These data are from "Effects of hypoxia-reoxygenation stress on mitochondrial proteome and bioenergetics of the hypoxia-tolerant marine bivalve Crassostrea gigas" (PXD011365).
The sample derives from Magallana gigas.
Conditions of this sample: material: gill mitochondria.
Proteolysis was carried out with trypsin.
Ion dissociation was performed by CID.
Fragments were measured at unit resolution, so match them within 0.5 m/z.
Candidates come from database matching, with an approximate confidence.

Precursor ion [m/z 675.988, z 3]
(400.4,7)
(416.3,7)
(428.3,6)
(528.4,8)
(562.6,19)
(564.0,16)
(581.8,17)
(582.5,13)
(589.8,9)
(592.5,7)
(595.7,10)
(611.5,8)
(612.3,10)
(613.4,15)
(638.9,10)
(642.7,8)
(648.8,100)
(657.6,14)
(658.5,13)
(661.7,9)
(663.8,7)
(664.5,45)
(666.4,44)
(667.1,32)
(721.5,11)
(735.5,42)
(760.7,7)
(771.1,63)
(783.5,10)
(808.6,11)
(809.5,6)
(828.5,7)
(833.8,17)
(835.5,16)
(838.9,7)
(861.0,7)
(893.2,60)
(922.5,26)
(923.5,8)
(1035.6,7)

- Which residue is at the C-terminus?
  It is arginine (R).

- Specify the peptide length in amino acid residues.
  17 residues long.

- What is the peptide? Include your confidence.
  QIDEAEDVANLTM(+15.99)NKYR, probability 99%

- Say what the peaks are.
  528.4 y8++, 564.0 y9++, 595.7 y15+++, 613.4 y10++, 735.5 y12++, 771.1 y13++, 828.5 y6+, 835.5 y14++, 893.2 y15++

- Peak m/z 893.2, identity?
  m/z 893.2 represents y15++, namely the last 15 residues (DEAEDVANLTMNKYR), charge 2+.